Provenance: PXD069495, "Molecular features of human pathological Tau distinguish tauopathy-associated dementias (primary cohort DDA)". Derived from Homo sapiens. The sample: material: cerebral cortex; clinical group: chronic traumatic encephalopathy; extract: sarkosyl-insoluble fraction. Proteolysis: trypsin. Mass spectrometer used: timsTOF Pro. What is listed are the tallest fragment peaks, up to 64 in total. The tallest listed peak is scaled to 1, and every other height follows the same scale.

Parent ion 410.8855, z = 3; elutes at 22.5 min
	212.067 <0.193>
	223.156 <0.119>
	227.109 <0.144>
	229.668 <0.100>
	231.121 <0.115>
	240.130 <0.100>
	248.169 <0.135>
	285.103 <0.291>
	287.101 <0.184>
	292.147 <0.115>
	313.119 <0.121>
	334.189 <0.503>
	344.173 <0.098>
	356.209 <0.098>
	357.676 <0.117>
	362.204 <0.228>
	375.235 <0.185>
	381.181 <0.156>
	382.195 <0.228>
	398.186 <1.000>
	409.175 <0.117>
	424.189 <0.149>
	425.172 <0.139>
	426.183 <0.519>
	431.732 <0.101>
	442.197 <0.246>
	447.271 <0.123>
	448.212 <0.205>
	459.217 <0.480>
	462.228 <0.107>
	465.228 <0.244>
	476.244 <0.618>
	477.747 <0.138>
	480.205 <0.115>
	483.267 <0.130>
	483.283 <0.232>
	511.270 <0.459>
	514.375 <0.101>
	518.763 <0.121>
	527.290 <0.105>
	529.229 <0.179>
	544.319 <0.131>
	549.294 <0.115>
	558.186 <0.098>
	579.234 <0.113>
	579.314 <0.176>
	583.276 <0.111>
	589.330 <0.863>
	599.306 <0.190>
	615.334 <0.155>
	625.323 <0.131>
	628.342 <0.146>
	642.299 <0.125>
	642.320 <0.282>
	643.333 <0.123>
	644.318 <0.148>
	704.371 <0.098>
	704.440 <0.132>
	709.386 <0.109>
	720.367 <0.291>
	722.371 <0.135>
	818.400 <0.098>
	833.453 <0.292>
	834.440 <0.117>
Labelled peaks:
y3 +NTK	362.204
y4 +N	476.244
y5 +I	589.330
y6 +M	720.367
y7 +L	833.453
b3 +IM[Oxidation]H	398.186
b4 +L	511.270
y4-NH3	459.217
b3-CH4SO	334.189
b4-CH4SO	447.271
int M[Oxidation]HLM	529.229
Likeliest peptide: IM[Oxidation]HLMINNTK
Assignment confidence: probable, 95%
Modifications: oxidation on M2 | Calculated monoisotopic mass: 1229.6260 Da | Mass error: +7.0 ppm | Share of listed intensity explained: 39% | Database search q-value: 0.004 | Specificity: one end was not made by the enzyme | Order not shown by the fragments: I1-H3, N8-K10